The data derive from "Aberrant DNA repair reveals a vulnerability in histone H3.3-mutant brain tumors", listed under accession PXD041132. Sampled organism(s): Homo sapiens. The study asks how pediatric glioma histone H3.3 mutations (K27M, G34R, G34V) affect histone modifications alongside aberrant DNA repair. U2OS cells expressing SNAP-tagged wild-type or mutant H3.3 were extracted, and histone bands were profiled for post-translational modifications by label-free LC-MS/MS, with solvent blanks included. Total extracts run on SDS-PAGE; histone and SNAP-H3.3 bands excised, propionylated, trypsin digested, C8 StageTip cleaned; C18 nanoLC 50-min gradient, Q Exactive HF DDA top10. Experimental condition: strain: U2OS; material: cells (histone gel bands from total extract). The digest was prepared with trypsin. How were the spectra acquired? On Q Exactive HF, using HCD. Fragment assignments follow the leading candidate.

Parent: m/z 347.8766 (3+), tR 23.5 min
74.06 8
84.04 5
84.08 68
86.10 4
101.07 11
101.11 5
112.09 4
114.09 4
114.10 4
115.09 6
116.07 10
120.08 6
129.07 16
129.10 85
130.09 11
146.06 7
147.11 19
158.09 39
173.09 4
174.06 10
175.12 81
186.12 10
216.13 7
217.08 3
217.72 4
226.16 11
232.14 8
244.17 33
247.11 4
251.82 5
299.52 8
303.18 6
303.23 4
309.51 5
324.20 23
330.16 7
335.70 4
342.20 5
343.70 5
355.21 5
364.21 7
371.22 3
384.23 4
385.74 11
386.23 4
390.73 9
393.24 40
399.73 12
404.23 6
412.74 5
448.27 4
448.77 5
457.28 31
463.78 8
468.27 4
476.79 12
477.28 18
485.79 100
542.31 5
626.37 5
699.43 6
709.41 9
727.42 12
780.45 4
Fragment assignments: 485.79 -> y9^2+ | 129.10 -> y1-H2O | 84.08 -> immonium K-NH3 | 393.24 -> y7^2+ | 244.17 -> y2 | 457.28 -> y8^2+ | 324.20 -> y9^3+ | 147.11 -> y1 | 477.28 -> y9-NH3^2+ | 129.07 -> b2 | 399.73 -> b8^2+ | 476.79 -> y9-H2O^2+ | 226.16 -> y2-H2O | 130.09 -> y1-NH3 | 101.07 -> a2 | 390.73 -> b8-H2O^2+ | 74.06 -> y1^2+ | 120.08 -> b3-H2O^2+ | 343.70 -> y6^2+ | 342.20 -> p-NH3^3+ | 84.04 -> immonium Q-NH3 | 101.11 -> immonium K | 448.77 -> y8-NH3^2+ | 384.23 -> y7-H2O^2+ | 112.09 -> immonium R-NH3 | 780.45 -> b8-H2O
Leading candidate: AGKVRGQTPK 0.99
PTMs: none | Explained intensity: 62% | Bonds covered: 6 of 9 | From protein: Ubiquitin-like FUBI-ribosomal protein eS30 fusion protein (FAU, P62861) | Residues: 83-92 | Protein's organism: Homo sapiens | Measured neutral mass: 1040.608 Da